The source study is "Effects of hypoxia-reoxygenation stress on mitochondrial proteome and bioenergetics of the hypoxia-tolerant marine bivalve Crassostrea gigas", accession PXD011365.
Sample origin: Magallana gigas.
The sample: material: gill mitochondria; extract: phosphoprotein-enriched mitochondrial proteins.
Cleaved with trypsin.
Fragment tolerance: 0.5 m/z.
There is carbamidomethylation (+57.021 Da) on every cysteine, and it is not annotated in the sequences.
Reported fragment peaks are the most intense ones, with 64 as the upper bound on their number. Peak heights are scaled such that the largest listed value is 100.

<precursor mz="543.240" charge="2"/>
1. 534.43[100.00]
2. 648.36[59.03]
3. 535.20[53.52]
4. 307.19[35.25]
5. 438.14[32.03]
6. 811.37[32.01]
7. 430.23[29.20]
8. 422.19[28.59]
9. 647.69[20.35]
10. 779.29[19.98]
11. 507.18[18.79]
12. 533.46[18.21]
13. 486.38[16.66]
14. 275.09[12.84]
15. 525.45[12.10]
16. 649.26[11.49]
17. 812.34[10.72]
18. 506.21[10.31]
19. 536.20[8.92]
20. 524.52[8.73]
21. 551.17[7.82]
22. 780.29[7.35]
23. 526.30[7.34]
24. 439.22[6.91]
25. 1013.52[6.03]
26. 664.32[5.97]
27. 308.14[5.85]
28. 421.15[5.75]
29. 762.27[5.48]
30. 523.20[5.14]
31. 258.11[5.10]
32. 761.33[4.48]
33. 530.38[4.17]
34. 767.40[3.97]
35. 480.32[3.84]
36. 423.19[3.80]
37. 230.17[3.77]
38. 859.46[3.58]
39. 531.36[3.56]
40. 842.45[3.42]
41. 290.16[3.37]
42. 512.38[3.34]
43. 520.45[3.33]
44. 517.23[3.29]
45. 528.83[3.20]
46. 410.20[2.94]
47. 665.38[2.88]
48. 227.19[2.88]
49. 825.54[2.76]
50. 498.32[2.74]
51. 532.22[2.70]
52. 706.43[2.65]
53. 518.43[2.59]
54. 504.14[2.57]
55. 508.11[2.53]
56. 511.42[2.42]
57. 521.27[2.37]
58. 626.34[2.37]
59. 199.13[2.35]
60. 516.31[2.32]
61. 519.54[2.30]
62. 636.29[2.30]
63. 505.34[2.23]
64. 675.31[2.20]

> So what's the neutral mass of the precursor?
That works out to 1084.465 Da: (m/z − 1.00728) × 2.

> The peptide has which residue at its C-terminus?
K (lysine).

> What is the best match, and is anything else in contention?
CNYILDCK
Assignment confidence: confident, 99%

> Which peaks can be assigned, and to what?
258.11 -> b2-NH3, 275.09 -> b2, 290.16 -> y2-NH3, 307.19 -> y2, 410.20 -> a3, 421.15 -> b3-NH3, 422.19 -> y3, 423.19 -> y3 M+1, 438.14 -> b3, 439.22 -> b3 M+1, 517.23 -> y4-H2O, 523.20 -> a4, 534.43 -> parent-H2O++, 535.20 -> y4, 536.20 -> y4 M+1, 551.17 -> b4, 636.29 -> a5, 648.36 -> y5, 649.26 -> y5 M+1, 664.32 -> b5, 665.38 -> b5 M+1, 761.33 -> b6-H2O, 762.27 -> b6-NH3, 779.29 -> b6, 780.29 -> b6 M+1, 811.37 -> y6, 812.34 -> y6 M+1

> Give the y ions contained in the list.
y2, y3, y4, y5 and y6.

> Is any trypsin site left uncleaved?
None.

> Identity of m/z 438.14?
The annotation at m/z 438.14 is b3, which stands for the first 3 residues (CNY), charge 1+.